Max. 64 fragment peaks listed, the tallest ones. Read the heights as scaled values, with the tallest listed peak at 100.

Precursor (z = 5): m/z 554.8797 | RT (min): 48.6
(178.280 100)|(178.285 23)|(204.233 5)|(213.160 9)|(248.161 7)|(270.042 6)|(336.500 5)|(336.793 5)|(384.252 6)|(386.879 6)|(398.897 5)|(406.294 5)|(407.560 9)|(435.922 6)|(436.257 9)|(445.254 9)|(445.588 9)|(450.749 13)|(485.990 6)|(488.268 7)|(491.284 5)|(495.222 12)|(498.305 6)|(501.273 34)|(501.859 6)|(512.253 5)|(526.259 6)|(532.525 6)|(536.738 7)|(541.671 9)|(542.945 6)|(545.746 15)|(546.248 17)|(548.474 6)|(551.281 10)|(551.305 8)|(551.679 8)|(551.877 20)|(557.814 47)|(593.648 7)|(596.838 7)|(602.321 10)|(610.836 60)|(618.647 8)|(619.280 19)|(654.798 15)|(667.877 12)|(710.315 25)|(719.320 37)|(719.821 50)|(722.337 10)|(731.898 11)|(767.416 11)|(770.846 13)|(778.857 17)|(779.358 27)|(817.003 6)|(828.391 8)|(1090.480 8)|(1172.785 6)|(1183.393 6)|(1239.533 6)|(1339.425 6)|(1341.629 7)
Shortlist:
1. VLAHISKDENLIEAFTNDM[Oxidation]DIHTK 90%
Modified residues: oxidation on M19; Calculated mass: 2769.3643 Da; Precursor mass error: -0.8 ppm; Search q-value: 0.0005; Protein: DNA polymerase I (polA, O34996); Residues: 665-688; Residues the ladder does not order: V1-L2, A3-L11, N17-D20, I21-H22, T23-K24
Ion assignments:
(178.280 100) [unassigned]|(178.285 23) [unassigned]|(204.233 5) [unassigned]|(213.160 9) [b(2)]|(248.161 7) [y(2)]|(270.042 6) [unassigned]|(336.500 5) [unassigned]|(336.793 5) [unassigned]|(384.252 6) [unassigned]|(386.879 6) [unassigned]|(398.897 5) [unassigned]|(406.294 5) [unassigned]|(407.560 9) [b(11)^3+]|(435.922 6) [unassigned]|(436.257 9) [unassigned]|(445.254 9) [b(12)^3+]|(445.588 9) [b(12)^3+ M+1]|(450.749 13) [unassigned]|(485.990 6) [unassigned]|(488.268 7) [b(13)^3+]|(491.284 5) [unassigned]|(495.222 12) [y(8)^2+]|(498.305 6) [y(4)]|(501.273 34) [unassigned]|(501.859 6) [unassigned]|(512.253 5) [unassigned]|(526.259 6) [unassigned]|(532.525 6) [unassigned]|(536.738 7) [y(9)-H2O^2+]|(541.671 9) [unassigned]|(542.945 6) [unassigned]|(545.746 15) [y(9)^2+]|(546.248 17) [y(9)^2+ M+1]|(548.474 6) [unassigned]|(551.281 10) [precursor-H2O^5+]|(551.305 8) [unassigned]|(551.679 8) [unassigned]|(551.877 20) [unassigned]|(557.814 47) [unassigned]|(593.648 7) [unassigned]|(596.838 7) [unassigned]|(602.321 10) [b(11)-NH3^2+]|(610.836 60) [b(11)^2+]|(618.647 8) [unassigned]|(619.280 19) [y(10)^2+]|(654.798 15) [y(11)^2+]|(667.877 12) [unassigned]|(710.315 25) [y(12)-H2O^2+]|(719.320 37) [y(12)^2+]|(719.821 50) [y(12)^2+ M+1]|(722.337 10) [unassigned]|(731.898 11) [b(13)^2+]|(767.416 11) [b(14)^2+]|(770.846 13) [unassigned]|(778.857 17) [unassigned]|(779.358 27) [unassigned]|(817.003 6) [unassigned]|(828.391 8) [unassigned]|(1090.480 8) [y(9)]|(1172.785 6) [unassigned]|(1183.393 6) [unassigned]|(1239.533 6) [unassigned]|(1339.425 6) [unassigned]|(1341.629 7) [unassigned]

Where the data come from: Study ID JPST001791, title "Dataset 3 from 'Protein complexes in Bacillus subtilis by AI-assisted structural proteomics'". Origin (species): Bacillus subtilis subsp. subtilis str. 168. The sample: strain: 168; material: cells, soluble proteome; treatment: in-cell crosslinking with DSSO; extract: crosslinked peptides enriched by cation exchange and size exclusion chromatography. Proteolysis was carried out with trypsin. The experiment used Orbitrap Fusion Lumos as its mass spectrometer.